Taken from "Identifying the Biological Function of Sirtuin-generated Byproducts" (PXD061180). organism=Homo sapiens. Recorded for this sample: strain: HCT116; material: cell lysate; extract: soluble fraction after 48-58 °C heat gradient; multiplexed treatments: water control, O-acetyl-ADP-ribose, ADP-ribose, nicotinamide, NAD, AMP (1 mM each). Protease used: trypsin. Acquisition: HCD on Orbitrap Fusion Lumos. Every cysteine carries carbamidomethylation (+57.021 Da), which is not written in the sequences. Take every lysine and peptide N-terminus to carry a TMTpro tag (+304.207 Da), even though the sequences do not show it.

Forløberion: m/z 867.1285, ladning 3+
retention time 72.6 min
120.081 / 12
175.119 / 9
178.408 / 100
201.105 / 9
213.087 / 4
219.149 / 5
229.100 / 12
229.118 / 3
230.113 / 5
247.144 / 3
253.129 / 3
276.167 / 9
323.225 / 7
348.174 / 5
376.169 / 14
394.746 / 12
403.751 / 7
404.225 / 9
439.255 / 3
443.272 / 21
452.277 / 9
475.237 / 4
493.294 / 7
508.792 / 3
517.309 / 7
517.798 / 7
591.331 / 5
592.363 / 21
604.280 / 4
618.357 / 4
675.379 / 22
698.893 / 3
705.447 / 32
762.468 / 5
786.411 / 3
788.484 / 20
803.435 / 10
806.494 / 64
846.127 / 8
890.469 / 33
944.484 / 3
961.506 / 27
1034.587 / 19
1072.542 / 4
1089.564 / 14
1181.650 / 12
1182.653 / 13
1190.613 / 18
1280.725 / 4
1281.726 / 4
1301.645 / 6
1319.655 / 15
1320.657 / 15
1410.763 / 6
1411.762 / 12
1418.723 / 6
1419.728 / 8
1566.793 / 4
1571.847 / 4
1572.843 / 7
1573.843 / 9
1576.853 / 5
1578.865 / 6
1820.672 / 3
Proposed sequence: STVLTPMFVETQASQGTLQTR (99%)
Modified residues: only the fixed ones; Matched intensity: 65%; Cleavages seen: 18 of 20; From protein: DNA-dependent protein kinase catalytic subunit (PRKDC, P78527); Protein positions: 2599-2619; Species: Homo sapiens; Measured neutral mass: 2598.364 Da; Order not shown by the fragments: S1-T2, P6-M7
Peak labels:
y1: 175.119
y2: 276.167
y3: 404.225
y4: 517.309
y5: 618.357
y6: 675.379
y7: 803.435
y8: 890.469
y9: 961.506
y10: 1089.564
y11: 1190.613
y12: 1319.655
y13: 1418.723
b2: 493.294
b3: 592.363
b4: 705.447
b5: 806.494
b7: 1034.587
b8: 1181.650
b9: 1280.725
y7-NH3: 786.411
y9-NH3: 944.484
y10-NH3: 1072.542
y12-H2O: 1301.645
b5-H2O: 788.484
internal PM-CO: 201.105
internal FV-CO: 219.149
internal PM: 229.100
internal VE: 229.118
internal TQ: 230.113
internal FV: 247.144
internal PMF: 376.169
internal PMFV: 475.237
internal PMFVE: 604.280
immonium F: 120.081
b8 13C: 1182.653
b9 13C: 1281.726
y12 13C: 1320.657
y13 13C: 1419.728